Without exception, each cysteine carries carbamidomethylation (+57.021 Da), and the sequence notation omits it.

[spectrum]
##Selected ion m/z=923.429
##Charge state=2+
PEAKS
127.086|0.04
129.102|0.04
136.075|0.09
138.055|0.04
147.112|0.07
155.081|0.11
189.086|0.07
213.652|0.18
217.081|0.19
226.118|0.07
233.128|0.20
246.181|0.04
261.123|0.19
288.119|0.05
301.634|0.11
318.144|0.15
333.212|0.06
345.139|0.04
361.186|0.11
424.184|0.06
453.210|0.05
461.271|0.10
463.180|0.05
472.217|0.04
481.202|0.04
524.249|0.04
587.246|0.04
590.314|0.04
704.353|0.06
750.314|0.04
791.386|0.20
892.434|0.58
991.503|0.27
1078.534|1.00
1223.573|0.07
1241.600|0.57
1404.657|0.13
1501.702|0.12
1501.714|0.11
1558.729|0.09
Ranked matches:
1. SEAGPYYSVTSNEQSVK (high)
Modified residues: none
Formula: C79H120N20O31
Backbone bonds with an ion: 15 of 16
Residues the ladder does not order: S1-E2
Identified fragments:
| m/z | ion |
|---|---|
| 127.086 | internal GP-CO |
| 129.102 | y1-H2O |
| 136.075 | immonium Y |
| 147.112 | y1 |
| 155.081 | internal GP |
| 189.086 | a2 |
| 217.081 | b2 |
| 226.118 | internal AGP |
| 233.128 | internal PY-CO |
| 246.181 | y2 |
| 261.123 | internal PY |
| 288.119 | b3 |
| 318.144 | internal GPY |
| 333.212 | y3 |
| 345.139 | b4 |
| 424.184 | b5-H2O |
| 461.271 | y4 |
| 587.246 | b6-H2O |
| 590.314 | y5 |
| 704.353 | y6 |
| 750.314 | b7-H2O |
| 791.386 | y7 |
| 892.434 | y8 |
| 991.503 | y9 |
| 1078.534 | y10 |
| 1241.600 | y11 |
| 1404.657 | y12 |
| 1501.714 | y13 |
| 1558.729 | y14 |

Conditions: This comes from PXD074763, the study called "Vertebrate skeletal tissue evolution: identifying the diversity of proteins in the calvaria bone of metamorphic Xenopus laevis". Sample source (organism): Xenopus laevis. The sample: material: calvaria bone (frontoparietal); time: stage NF60 (metamorphic tadpole). Protease used: trypsin. Mass spectrometer used: Q Exactive HF-X. Charge deconvolution was applied to those fragments whose charge was readable.